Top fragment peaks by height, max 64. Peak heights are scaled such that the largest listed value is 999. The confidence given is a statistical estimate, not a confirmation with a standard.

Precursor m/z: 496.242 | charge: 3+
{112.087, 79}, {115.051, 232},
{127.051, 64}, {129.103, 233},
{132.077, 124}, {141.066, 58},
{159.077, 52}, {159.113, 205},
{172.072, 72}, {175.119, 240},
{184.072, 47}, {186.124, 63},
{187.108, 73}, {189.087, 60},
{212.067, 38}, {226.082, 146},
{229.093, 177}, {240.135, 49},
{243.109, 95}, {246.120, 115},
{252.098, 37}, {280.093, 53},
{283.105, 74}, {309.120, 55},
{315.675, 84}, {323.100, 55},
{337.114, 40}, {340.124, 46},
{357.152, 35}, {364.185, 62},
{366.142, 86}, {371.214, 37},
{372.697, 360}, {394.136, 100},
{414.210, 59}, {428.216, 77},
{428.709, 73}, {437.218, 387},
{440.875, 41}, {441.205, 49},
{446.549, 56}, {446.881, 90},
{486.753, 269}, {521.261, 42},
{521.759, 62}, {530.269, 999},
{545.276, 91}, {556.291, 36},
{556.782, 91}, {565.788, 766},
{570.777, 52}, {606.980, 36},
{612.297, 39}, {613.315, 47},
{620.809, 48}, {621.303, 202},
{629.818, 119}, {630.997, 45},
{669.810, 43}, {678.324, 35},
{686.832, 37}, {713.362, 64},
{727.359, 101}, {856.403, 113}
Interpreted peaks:
* 175.119 = y1 +R
* 315.675 = y6^2
* 372.697 = y7^2 +N
* 437.218 = y8^2 +E
* 486.753 = y9^2 +V
* 530.269 = y10^2 +S
* 565.788 = y11^2 +A
* 629.818 = y12^2 +Q
* 686.832 = y13^2 +N
* 115.051 = b2 +GG
* 229.093 = b3 +N
* 357.152 = b4 +Q
* 371.214 = y3-NH3
* 556.291 = y5-NH3
* 613.315 = y6-NH3
* 727.359 = y7-NH3
* 364.185 = y7-NH3^2
* 856.403 = y8-NH3
* 428.216 = y8-H2O^2
* 428.709 = y8-NH3^2
* 521.261 = y10-H2O^2
* 521.759 = y10-NH3^2
* 556.782 = y11-H2O^2
* 620.809 = y12-H2O^2
* 621.303 = y12-NH3^2
* 678.324 = y13-NH3^2
* 212.067 = b3-NH3
* 340.124 = b4-NH3
* 141.066 = int AS-H2O
* 159.077 = int AS
* 159.113 = int SV-CO
* 172.072 = int GN
* 187.108 = int SV
* 243.109 = int NQ
* 112.087 = Imm-R-NH3
Ranked matches:
  GGNQASVENGNAGRR 99%
Theoretical neutral mass: 1485.7033 Da
Share of listed intensity explained: 73%
Backbone bonds with an ion: 9 of 14
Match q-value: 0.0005
Protein's organism: Homo sapiens
Observed mass: 1485.704 Da
Order taken from the database: G10-R14

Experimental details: Taxonomy: Homo sapiens. Sample conditions: material: prostate tissue; clinical group: benign prostatic hyperplasia. Digestion protease: trypsin. Spectra were recorded on Q Exactive using HCD fragmentation.